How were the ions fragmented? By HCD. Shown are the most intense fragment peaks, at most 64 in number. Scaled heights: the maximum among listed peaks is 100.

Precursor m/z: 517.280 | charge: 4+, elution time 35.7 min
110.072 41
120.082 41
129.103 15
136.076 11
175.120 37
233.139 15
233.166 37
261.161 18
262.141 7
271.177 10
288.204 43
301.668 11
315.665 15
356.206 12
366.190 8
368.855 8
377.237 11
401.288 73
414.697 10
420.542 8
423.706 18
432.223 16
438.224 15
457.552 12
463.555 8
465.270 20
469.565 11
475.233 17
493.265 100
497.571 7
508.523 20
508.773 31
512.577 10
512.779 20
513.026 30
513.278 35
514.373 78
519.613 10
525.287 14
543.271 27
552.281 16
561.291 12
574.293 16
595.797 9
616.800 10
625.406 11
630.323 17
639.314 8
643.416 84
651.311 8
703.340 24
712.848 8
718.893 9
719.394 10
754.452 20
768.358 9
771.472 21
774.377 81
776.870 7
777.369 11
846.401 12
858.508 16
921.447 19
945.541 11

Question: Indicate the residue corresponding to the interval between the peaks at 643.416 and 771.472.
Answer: With a residue mass of 128.059, glutamine (Q) matches the gap of 128.056.

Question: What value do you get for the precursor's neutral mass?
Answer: 2065.091 Da, calculated as (m/z − 1.00728) × 4.

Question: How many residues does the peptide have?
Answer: 17 residues long.

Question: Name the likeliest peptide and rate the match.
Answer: RQAHHTDKFSSQELILR (confident, 99%)

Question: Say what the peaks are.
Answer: 110.072 -> imm H, 120.082 -> imm F, 175.120 -> y1, 271.177 -> y2-17, 288.204 -> y2, 315.665 -> b5^2, 356.206 -> b3, 366.190 -> b6^2, 377.237 -> y6-18^2, 401.288 -> y3, 414.697 -> b7-18^2, 423.706 -> b7^2, 465.270 -> a4, 475.233 -> b12^3, 493.265 -> b4, 512.779 -> prec-18^4, 513.026 -> prec-17^4, 513.278 -> prec-17^4 M+1, 514.373 -> y4, 525.287 -> y13^3, 552.281 -> b9-18^2, 561.291 -> b9^2, 595.797 -> b10-18^2, 625.406 -> y5-18, 630.323 -> b5, 639.314 -> b11-18^2, 643.416 -> y5, 703.340 -> b12-18^2, 718.893 -> y12^2, 719.394 -> y12^2 M+1, 754.452 -> y6-17, 768.358 -> b13-17^2, 771.472 -> y6, 776.870 -> b13^2, 777.369 -> b13^2 M+1, 846.401 -> b7, 858.508 -> y7, 945.541 -> y8

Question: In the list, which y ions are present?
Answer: y1, y2, y3, y4, y5, y6, y7, y8, y12 and y13.

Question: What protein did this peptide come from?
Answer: Protein-glutamine gamma-glutamyltransferase E (TGM3, Q08188), residues 17 to 33.